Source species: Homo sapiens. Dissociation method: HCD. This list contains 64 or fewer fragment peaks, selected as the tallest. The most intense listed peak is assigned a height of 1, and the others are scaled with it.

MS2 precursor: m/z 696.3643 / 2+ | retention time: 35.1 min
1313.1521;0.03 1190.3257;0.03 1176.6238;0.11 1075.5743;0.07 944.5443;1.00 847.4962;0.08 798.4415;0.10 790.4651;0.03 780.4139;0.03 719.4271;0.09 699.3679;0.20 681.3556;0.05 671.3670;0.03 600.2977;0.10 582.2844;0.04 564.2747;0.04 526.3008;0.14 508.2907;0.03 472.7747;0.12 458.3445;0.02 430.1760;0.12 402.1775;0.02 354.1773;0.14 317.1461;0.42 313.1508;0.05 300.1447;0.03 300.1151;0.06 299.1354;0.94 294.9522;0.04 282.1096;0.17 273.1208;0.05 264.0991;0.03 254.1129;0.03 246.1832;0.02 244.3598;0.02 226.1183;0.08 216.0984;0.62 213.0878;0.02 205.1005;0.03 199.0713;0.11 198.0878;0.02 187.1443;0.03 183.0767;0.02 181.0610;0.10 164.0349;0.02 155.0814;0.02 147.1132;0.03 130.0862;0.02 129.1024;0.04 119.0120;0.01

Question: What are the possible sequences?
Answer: SQTMPGASSSLVVK
Estimated probability: 0.99

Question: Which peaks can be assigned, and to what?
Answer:
| m/z | ion |
|---|---|
| 147.11 | y1 |
| 246.18 | y2 |
| 719.43 | y7 |
| 790.47 | y8 |
| 847.50 | y9 |
| 944.54 | y10 |
| 472.77 | y10²⁺ |
| 1075.57 | y11 |
| 1176.62 | y12 |
| 216.10 | b2 |
| 317.15 | b3 |
| 129.10 | y1-H2O |
| 130.09 | y1-NH3 |
| 198.09 | b2-H2O |
| 199.07 | b2-NH3 |
| 299.14 | b3-H2O |
| 300.12 | b3-NH3 |
| 430.18 | b4-H2O |
| 155.08 | PG internal |
| 226.12 | PGA internal |
| 313.15 | PGAS internal |